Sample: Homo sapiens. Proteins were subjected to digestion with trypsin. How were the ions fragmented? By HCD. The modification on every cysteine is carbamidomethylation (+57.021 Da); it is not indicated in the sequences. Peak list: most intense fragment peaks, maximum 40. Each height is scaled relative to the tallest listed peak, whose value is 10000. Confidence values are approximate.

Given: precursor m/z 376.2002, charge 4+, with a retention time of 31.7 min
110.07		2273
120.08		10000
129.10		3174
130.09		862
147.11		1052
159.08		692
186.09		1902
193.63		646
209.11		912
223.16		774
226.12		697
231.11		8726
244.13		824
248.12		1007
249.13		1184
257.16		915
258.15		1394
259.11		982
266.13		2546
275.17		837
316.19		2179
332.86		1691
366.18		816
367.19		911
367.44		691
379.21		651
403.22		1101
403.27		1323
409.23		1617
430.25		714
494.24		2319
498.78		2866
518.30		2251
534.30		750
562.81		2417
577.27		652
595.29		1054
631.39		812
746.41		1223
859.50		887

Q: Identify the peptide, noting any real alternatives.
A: EFTGAHIDIDKQK
Probability correct: 0.99

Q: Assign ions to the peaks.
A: 110.07 = imm H | 120.08 = imm F | 129.10 = y1-H2O | 130.09 = y1-NH3 | 147.11 = y1 | 159.08 = int(TG) | 193.63 = y3-NH3++ | 209.11 = int(AH) | 244.13 = int(DK) | 249.13 = a2 | 257.16 = y2-H2O | 258.15 = y2-NH3 | 259.11 = b2-H2O | 266.13 = int(GAH) | 275.17 = y2 | 316.19 = y5++ | 332.86 = y8+++ | 366.18 = int(HID) | 379.21 = int(GAHI) | 403.27 = y3 | 409.23 = y11+++ | 430.25 = y7++ | 498.78 = y8++ | 518.30 = y4 | 534.30 = y9++ | 562.81 = y10++ | 631.39 = y5 | 746.41 = y6 | 859.50 = y7

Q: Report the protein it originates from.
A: Ankyrin repeat domain-containing protein 17 (ANKRD17, O75179), residues 1753 to 1765.

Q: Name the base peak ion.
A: Ion: imm F. m/z: 120.08. Corresponds to the immonium ion of phenylalanine.

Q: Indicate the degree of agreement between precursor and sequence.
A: The expected m/z is 376.1966, making the error +9.6 ppm.

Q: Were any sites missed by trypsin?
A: 1 found, after K11.